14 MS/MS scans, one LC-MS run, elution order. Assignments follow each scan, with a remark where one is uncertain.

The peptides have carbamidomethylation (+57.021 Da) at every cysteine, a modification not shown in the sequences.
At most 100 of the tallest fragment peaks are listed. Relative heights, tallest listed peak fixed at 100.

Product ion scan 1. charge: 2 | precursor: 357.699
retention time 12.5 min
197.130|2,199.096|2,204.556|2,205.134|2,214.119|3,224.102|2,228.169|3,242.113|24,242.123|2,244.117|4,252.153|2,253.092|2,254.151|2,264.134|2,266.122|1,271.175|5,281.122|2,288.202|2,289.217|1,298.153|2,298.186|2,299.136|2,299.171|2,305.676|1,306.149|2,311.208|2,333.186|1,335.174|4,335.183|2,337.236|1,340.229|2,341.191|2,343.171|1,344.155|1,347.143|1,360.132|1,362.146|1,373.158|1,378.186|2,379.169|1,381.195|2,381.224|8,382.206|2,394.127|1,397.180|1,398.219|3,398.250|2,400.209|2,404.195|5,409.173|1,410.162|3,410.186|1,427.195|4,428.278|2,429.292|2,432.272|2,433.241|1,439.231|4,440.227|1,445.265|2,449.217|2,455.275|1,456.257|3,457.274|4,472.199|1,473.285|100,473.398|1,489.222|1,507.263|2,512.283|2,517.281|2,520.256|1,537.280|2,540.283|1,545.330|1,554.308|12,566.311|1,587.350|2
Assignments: no assignments
Putative IDs: unknown
Measured neutral mass: 713.383 Da

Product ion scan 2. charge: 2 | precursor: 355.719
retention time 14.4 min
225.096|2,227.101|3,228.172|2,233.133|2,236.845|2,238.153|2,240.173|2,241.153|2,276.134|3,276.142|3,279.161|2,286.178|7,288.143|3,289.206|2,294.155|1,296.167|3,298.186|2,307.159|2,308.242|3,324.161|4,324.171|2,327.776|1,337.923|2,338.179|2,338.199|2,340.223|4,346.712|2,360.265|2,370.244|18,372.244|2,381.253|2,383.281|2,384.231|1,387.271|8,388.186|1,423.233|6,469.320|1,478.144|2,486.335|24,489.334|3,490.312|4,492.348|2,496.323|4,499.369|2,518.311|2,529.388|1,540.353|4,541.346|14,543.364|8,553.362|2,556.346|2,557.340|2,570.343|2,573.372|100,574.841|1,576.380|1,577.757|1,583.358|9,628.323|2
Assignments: no assignments
Putative IDs: unknown
Measured neutral mass: 709.423 Da

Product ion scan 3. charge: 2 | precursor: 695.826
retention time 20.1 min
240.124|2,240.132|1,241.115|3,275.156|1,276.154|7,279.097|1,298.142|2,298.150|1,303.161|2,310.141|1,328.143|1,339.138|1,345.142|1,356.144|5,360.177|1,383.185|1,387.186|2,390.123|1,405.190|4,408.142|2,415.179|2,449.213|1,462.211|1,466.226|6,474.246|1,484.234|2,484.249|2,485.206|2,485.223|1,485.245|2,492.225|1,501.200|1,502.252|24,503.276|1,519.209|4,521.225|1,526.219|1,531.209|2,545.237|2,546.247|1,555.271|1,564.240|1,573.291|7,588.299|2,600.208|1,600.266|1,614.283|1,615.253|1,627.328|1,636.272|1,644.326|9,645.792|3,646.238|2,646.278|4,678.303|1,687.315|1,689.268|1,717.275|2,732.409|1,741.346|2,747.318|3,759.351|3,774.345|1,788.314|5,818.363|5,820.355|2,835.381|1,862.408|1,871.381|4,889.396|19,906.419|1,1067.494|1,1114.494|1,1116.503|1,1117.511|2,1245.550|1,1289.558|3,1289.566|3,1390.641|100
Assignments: no assignments
Putative IDs: unknown
Measured neutral mass: 1389.637 Da

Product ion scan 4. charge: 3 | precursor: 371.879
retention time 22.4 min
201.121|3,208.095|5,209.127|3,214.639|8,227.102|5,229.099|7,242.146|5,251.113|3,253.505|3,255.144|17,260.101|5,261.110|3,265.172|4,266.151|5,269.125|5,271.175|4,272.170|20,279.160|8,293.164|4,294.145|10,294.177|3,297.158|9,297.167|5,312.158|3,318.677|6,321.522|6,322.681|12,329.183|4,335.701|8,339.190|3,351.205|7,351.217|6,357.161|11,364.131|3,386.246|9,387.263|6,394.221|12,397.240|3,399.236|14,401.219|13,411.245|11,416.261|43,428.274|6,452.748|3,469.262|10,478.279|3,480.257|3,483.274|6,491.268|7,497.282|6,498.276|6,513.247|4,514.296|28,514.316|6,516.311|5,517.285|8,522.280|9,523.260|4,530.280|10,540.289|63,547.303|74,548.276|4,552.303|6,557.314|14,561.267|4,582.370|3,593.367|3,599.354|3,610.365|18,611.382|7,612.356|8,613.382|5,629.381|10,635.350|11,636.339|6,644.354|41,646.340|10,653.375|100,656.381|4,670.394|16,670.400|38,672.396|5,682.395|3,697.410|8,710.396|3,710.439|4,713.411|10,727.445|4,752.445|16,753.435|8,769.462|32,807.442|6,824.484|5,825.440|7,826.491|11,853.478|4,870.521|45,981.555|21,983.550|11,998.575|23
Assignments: no assignments
Putative IDs: unknown
Measured neutral mass: 1112.615 Da
Seems to contain ions of: LQTVLERPR, charge 3, m/z 371.22; its peaks: 272.170 = y2, 428.274 = y3, 557.314 = y4, 670.400 = y5, 769.462 = y6, 870.521 = y7, 998.575 = y8

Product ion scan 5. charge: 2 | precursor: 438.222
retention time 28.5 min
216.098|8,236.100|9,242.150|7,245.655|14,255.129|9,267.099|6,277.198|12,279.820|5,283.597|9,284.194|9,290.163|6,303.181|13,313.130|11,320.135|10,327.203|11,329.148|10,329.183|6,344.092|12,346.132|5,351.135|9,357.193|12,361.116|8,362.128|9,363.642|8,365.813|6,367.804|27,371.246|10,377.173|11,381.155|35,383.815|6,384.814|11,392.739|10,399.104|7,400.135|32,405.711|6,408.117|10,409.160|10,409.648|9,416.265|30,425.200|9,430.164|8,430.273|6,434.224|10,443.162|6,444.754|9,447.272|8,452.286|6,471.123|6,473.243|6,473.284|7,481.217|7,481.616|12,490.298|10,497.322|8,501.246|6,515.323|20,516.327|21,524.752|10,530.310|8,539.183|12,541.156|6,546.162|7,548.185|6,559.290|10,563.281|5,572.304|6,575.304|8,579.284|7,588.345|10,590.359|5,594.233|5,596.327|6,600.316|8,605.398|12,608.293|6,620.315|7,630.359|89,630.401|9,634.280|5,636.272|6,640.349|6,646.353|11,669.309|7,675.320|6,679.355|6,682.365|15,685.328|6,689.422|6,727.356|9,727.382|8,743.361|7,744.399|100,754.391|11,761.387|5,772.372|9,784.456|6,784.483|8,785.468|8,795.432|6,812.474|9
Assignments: no assignments
Putative IDs: none found
Measured neutral mass: 874.429 Da

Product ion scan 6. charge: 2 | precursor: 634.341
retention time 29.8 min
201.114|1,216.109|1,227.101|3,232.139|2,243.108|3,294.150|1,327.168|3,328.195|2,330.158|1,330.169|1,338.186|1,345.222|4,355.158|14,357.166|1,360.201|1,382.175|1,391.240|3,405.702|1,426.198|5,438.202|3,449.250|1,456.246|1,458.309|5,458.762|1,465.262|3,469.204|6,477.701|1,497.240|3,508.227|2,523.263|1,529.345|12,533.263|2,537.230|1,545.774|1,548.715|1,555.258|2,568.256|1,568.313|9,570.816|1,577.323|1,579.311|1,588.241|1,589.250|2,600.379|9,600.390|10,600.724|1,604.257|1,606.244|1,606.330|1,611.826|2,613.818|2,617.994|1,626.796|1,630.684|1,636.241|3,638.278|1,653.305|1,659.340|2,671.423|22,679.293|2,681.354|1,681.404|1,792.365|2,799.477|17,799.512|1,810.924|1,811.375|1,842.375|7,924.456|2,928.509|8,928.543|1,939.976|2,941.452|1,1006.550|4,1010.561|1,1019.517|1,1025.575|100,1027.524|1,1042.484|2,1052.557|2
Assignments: no assignments
Putative IDs: no reliable match
Measured neutral mass: 1266.667 Da

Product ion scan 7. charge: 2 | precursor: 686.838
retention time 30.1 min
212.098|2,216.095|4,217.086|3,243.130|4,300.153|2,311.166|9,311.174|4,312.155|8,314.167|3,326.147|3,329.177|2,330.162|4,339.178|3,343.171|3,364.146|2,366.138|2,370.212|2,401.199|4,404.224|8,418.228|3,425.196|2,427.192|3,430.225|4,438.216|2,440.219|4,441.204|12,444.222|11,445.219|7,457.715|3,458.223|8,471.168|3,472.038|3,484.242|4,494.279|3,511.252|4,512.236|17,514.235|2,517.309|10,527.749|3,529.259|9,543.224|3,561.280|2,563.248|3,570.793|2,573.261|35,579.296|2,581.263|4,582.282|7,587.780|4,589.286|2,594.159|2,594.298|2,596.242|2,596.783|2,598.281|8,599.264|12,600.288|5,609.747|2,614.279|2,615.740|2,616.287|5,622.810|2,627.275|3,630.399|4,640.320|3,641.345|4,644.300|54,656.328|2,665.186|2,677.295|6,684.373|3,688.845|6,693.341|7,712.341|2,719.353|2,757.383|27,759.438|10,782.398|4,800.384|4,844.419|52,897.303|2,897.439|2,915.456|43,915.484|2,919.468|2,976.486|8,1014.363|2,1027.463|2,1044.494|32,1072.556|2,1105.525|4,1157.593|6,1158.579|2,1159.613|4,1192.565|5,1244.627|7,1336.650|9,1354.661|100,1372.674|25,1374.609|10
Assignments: no assignments
Putative IDs: no reliable match
Measured neutral mass: 1371.661 Da

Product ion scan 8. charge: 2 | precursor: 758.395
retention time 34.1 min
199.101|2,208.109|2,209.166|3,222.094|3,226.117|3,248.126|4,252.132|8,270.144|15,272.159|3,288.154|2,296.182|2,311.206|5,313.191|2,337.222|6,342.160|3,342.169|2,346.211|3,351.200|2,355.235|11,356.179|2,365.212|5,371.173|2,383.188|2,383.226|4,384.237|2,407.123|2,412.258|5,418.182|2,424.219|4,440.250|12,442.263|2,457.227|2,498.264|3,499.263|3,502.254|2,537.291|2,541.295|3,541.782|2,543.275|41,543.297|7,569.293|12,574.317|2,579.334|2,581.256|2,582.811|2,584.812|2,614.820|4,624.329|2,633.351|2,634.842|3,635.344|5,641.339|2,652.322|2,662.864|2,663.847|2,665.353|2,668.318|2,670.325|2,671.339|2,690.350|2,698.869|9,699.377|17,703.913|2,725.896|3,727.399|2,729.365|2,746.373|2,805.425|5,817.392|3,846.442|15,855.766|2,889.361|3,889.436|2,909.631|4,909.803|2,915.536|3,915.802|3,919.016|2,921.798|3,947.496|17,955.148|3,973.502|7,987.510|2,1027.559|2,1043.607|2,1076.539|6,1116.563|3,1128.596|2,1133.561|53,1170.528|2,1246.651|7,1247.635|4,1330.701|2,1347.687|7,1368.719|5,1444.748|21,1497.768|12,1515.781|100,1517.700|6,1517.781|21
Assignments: no assignments
Putative IDs: unidentified
Measured neutral mass: 1514.775 Da

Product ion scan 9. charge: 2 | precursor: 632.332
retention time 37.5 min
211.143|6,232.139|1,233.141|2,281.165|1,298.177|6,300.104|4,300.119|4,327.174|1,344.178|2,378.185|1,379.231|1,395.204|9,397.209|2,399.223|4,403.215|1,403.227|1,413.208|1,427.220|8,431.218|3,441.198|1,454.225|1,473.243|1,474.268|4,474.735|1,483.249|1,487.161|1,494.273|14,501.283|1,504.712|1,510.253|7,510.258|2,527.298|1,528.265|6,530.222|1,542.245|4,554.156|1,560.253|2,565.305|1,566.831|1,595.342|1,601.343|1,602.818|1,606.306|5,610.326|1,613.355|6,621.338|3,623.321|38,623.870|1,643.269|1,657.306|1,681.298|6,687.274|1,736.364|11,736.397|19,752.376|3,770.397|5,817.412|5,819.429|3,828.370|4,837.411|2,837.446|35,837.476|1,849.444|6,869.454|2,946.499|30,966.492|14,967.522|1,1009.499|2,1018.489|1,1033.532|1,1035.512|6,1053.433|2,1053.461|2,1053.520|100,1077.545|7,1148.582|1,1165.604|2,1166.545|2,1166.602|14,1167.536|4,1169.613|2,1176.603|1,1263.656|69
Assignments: no assignments
Putative IDs: unidentified
Measured neutral mass: 1262.649 Da
Seems to contain ions of: ANMPIDFAVER, charge 2, m/z 631.81; its peaks: 403.227 = y3, 474.268 = y4, 621.338 = y5, 736.364 = y6, 849.444 = y7, 946.499 = y8, 1077.545 = y9

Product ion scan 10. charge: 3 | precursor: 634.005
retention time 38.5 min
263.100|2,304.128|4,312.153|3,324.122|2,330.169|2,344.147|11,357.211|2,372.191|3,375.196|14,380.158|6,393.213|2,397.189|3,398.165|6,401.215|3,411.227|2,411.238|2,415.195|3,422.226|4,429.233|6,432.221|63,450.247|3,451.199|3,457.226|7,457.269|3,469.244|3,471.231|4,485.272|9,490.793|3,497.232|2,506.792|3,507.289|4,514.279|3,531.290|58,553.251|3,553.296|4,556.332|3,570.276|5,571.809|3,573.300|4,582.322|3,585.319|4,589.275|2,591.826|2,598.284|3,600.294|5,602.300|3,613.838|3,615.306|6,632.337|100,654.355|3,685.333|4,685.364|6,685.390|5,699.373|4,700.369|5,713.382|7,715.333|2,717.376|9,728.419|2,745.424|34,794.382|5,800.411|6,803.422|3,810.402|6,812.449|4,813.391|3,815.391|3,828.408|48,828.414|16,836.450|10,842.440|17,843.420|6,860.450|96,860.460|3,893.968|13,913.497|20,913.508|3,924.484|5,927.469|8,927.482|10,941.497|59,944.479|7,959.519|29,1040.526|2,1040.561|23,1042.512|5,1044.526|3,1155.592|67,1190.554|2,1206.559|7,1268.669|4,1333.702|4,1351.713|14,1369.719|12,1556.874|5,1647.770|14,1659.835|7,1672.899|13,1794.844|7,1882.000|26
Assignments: 632.337 = y6, 745.424 = y7, 893.968 = y17++, 471.231 = b9++, 1042.512 = b10, 1155.592 = b11, 1268.669 = b12, 615.306 = y6-NH3
Putative IDs:
1) IAPDDMAARTLLDLASAR (confidence 40%)
2) something unlisted (confidence 60%)
Measured neutral mass: 1898.993 Da

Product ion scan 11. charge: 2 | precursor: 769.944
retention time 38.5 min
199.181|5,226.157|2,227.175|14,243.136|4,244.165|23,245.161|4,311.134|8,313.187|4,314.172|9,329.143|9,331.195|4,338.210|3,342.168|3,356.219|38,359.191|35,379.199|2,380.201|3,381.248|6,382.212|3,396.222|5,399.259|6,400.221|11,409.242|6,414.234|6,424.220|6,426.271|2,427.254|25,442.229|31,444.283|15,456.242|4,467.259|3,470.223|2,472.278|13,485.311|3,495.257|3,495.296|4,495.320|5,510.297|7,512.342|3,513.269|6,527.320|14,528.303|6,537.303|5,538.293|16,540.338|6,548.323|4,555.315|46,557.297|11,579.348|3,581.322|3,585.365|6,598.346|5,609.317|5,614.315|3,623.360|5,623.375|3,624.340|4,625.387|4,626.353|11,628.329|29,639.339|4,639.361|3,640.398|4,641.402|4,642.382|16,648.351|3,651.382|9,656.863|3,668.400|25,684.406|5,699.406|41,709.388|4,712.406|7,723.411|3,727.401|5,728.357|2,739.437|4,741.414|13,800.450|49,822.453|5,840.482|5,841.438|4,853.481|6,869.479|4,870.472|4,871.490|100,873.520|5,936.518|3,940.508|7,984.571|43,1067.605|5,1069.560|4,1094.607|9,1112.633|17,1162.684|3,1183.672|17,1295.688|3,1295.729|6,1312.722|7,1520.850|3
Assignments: no assignments
Putative IDs: no peptide assigned
Measured neutral mass: 1537.873 Da

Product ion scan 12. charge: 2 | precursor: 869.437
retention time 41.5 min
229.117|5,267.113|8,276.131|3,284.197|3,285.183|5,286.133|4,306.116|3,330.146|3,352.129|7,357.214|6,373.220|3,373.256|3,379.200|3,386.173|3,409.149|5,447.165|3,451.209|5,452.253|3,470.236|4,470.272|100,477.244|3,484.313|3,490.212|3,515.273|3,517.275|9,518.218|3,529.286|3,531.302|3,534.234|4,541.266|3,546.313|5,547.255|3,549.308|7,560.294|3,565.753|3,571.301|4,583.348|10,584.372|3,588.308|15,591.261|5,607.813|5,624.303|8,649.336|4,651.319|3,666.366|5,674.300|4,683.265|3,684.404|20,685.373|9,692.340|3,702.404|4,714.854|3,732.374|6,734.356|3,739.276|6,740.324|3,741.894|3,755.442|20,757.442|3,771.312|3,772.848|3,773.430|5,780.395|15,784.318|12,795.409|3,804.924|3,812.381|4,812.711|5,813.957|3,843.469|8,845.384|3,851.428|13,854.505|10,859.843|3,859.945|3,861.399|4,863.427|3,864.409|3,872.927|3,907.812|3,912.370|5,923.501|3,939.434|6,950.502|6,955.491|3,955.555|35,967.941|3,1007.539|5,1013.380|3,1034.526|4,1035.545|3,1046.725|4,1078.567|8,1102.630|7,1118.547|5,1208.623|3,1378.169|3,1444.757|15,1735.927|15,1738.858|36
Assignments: no assignments
Putative IDs: unassigned
Measured neutral mass: 1736.859 Da
Seems to contain ions of: MYGGPMFTVATLPPTR, charge 2, m/z 869.94; its peaks: 373.220 = y3, 470.272 = y4, 684.404 = y6, 755.442 = y7, 784.318 = b7, 854.505 = y8, 955.555 = y9, 1102.630 = y10, 1444.757 = y14

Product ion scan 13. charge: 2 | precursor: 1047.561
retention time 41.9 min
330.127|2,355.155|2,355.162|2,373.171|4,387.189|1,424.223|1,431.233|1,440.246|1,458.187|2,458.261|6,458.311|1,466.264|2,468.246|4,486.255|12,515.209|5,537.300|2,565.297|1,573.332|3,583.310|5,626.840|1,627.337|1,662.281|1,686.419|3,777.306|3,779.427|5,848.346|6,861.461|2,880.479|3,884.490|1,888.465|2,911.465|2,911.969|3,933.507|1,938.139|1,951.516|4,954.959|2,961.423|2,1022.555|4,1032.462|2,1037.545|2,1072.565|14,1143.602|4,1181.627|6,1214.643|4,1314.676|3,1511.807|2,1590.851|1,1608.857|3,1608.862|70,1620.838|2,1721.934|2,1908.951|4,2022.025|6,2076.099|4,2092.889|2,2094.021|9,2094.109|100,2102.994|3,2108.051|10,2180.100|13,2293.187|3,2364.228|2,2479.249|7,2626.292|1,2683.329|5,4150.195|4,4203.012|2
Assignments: no assignments
Putative IDs: unknown
Measured neutral mass: 2093.107 Da
Seems to contain ions of: TGVDLPPVTAAPSSDLNGLLR, charge 2, m/z 1047.06; its peaks: 373.171 = b4, 458.311 = y4, 486.255 = b5, 583.310 = b6, 779.427 = b8, 880.479 = b9, 951.516 = b10, 1022.555 = b11

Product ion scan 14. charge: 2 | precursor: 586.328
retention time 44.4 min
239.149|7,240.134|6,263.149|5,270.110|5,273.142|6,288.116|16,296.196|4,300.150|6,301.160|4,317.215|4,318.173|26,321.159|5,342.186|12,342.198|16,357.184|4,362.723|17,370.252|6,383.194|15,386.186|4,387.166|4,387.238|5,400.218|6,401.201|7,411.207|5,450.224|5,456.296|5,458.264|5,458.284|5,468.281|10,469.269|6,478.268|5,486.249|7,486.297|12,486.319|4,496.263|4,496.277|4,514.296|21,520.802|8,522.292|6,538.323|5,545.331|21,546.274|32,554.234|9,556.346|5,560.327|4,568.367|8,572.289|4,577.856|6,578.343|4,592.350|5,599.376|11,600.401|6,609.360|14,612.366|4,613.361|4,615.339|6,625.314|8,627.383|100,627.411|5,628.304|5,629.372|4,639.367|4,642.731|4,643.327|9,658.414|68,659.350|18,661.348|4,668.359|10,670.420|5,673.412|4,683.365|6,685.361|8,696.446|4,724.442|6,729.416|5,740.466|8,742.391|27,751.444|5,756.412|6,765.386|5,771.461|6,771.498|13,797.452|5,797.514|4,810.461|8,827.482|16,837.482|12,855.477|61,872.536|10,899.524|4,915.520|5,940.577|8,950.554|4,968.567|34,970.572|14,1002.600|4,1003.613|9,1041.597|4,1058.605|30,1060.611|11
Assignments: no assignments
Putative IDs: not identified
Measured neutral mass: 1170.641 Da
Seems to contain ions of: LGETLLEVLKG, charge 2, m/z 586.35; its peaks: 401.201 = b4, 545.331 = y5, 658.414 = y6, 756.412 = b7, 771.498 = y7, 855.477 = b8, 968.567 = b9, 1058.605 = y10

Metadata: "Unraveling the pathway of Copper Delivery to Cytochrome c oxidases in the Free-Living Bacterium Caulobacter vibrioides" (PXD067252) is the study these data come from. In terms of species, the sample is from Caulobacter vibrioides NA1000. Sample details: strain: NA1000; material: whole cells. Digestion enzyme: trypsin. Instrument | timsTOF Pro.